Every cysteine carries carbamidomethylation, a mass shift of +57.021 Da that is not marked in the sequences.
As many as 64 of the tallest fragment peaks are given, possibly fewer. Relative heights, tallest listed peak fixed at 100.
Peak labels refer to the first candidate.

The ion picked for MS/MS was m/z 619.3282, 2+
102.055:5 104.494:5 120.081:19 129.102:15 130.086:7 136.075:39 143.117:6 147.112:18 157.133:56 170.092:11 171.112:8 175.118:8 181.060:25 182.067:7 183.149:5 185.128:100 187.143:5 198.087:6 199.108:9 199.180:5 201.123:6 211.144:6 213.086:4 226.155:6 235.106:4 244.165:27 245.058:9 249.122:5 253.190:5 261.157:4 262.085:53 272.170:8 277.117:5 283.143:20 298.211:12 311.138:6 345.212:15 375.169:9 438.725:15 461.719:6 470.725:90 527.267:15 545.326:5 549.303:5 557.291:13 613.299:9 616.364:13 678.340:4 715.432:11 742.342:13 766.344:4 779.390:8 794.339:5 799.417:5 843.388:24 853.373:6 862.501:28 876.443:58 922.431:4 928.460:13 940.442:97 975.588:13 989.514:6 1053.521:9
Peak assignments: 147.112 [y1], 613.299 [y5], 742.342 [y6], 843.388 [y7], 940.442 [y8], 470.725 [y8++], 1053.521 [y9], 527.267 [y9++], 185.128 [b2], 298.211 [b3], 129.102 [y1-H2O], 130.086 [y1-NH3], 549.303 [y5-CH4SO], 678.340 [y6-CH4SO], 779.390 [y7-CH4SO], 876.443 [y8-CH4SO], 922.431 [y8-H2O], 438.725 [y8-CH4SO++], 461.719 [y8-H2O++], 157.133 [a2], 171.112 [PT-CO internal], 183.149 [IP-CO internal], 199.108 [PT internal], 211.144 [IP internal], 102.055 [E immonium], 136.075 [Y immonium]
Matches:
- AIIPTEYM[Oxidation]GVK (near certain)
Modifications: oxidation on M8
Backbone bonds with an ion: 6 of 10
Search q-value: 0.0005
Neutral mass: 1236.642 Da
Looks chimeric with: YFEEIPDTPK (2+, m/z 619.80): 244.165 [y2], 311.138 [b2], 345.212 [y3], 557.291 [y5], 799.417 [y7], 928.460 [y8]

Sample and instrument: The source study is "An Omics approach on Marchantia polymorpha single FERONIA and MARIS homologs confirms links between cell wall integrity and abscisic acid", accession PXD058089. Species: Marchantia polymorpha. Sample details: run type: fraction series; material: thallus with rhizoids; pooled conditions: Tak-1, Tak-2, Mpfer-1, Mpmri-1; extract: strong cation exchange fractionation; fraction: SCX fraction 5. Proteins were cut into peptides with trypsin. Precursors were fragmented using HCD; instrument: Q Exactive Plus.